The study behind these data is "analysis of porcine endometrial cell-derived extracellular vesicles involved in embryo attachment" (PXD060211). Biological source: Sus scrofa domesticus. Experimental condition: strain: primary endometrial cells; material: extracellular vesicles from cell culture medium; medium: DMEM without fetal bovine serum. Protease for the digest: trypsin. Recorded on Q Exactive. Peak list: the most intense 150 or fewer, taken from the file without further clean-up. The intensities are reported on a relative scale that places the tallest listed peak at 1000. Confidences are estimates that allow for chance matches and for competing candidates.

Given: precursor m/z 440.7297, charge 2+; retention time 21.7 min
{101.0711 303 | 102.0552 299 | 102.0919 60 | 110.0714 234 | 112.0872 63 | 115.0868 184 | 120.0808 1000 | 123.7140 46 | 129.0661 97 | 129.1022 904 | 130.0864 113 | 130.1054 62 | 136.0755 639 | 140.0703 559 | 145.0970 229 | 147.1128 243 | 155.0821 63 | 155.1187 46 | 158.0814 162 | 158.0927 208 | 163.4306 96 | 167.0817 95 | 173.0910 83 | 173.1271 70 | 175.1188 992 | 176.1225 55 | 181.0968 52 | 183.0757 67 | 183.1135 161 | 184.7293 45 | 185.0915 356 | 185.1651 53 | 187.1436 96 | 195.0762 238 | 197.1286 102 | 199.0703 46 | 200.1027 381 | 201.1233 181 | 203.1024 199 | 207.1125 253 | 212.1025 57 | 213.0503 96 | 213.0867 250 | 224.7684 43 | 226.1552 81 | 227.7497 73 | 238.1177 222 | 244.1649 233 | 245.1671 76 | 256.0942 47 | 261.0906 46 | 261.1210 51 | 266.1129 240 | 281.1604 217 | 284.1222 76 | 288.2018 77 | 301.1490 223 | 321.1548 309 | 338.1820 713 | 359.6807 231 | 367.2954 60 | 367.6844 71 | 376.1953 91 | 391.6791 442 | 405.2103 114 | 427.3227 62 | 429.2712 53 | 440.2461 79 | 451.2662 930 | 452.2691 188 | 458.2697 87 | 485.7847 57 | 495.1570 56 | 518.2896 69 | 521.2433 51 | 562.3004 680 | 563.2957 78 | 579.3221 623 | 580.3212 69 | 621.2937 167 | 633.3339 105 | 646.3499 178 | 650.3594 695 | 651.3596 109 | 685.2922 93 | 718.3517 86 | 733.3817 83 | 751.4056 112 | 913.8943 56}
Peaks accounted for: immonium Q (101.07) | a1 (102.06) | immonium R-17 (112.09) | immonium Y (136.08) | y1-17 (158.09) | y1 (175.12) | y1 13C (176.12) | a2 (203.10) | b2-18 (213.09) | b3-18 (284.12) | int. TAQ (301.15) | y2-17 (321.15) | y2 (338.18) | int. QIY (405.21) | y3 (451.27) | y3 13C (452.27) | y4-17 (562.30) | y4 (579.32) | y4 13C (580.32) | y5-17 (633.33) | y5 (650.36) | y5 13C (651.36) | y6 (751.41)
Peptide matches:
  ETAQIYR | near certain
Modifications: none; Formula: C38H61N11O13; Monoisotopic mass: 879.4450 Da; Mass error: -0.2 ppm; Share of listed intensity explained: 44%; Bond coverage: 6 of 6; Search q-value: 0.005; Measured neutral mass: 879.445 Da; Residues whose order the peaks leave open: none